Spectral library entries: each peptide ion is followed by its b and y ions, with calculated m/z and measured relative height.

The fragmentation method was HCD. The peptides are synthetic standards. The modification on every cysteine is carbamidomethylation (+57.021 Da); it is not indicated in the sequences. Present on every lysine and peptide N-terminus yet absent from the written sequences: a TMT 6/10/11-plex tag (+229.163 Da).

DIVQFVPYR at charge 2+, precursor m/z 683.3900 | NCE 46
1021.583/160 y8
908.499/70 y7
832.477/220 b5
809.430/70 y6
685.408/989 b4
681.372/70 y5
557.350/869 b3
534.303/50 y4
458.281/769 b2
435.235/330 y3
345.197/999 b1
338.182/30 y2
175.119/470 y1

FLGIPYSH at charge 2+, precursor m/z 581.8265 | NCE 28
1007.576/390 b7
920.544/300 b6
786.414/20 y7
757.481/30 b5
673.330/10 y6
660.428/999 b4
547.344/210 b3
503.225/410 y4
490.323/50 b2
406.172/20 y3
377.239/40 b1
243.109/340 y2
156.077/579 y1

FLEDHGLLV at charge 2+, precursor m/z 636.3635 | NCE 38
928.473/10 b6
871.451/10 b5
734.392/180 b4
619.365/30 b3
577.824/10 b8(2+)
521.282/120 b7(2+)
490.323/20 b2
464.740/999 b6(2+)
436.229/519 b5(2+)
377.239/20 b1
231.170/50 y2

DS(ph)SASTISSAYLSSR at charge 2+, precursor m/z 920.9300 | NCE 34
1496.663/80 y14
1329.664/500 y13
1242.632/170 y12
1171.595/300 y11
1084.563/250 y10
983.516/150 y9
870.432/490 y8
783.400/150 y7
696.367/80 y6
670.265/130 b4
625.330/190 y5
512.195/330 b2
462.267/160 y4
349.183/190 y3
345.197/999 b1
262.151/150 y2
175.119/509 y1